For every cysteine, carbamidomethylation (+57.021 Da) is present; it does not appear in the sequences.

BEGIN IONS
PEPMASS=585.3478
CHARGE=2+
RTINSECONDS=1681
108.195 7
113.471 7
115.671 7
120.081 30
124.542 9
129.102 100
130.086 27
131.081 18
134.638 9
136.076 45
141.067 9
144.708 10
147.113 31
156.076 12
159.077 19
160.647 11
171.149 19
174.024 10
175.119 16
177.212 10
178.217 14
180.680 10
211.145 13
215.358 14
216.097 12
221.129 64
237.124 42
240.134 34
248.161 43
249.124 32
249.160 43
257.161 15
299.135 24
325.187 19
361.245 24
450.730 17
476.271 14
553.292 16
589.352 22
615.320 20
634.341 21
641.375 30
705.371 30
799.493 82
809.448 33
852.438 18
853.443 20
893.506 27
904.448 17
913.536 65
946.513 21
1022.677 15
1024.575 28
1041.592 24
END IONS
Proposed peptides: {"KQNPLLDLTK": "99%"}
Modifications: none; Monoisotopic mass: 1168.6816 Da; Error: -0.4 ppm; Bond coverage: 8 of 9; Taxon: Flavobacterium johnsoniae; Measured neutral mass: 1168.681 Da
Explained peaks: [(129.102, "y(1)-H2O+"), (130.086, "y(1)-NH3+"), (147.113, "y(1)+"), (240.134, "b(2)-NH3+"), (248.161, "y(2)+"), (257.161, "b(2)+"), (325.187, "internal-NPL"), (361.245, "y(3)+"), (476.271, "y(4)+"), (589.352, "y(5)+"), (799.493, "y(7)+"), (809.448, "b(7)+"), (913.536, "y(8)+"), (1024.575, "y(9)-NH3+"), (1041.592, "y(9)+")]

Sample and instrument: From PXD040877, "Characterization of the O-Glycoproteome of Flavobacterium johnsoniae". Taxon: Flavobacterium johnsoniae UW101. Experimental condition: strain: UW101; extract: SDS-PAGE gel bands, trypsin digest. Proteins were proteolysed with trypsin. The experiment used Orbitrap Fusion Lumos as its mass spectrometer.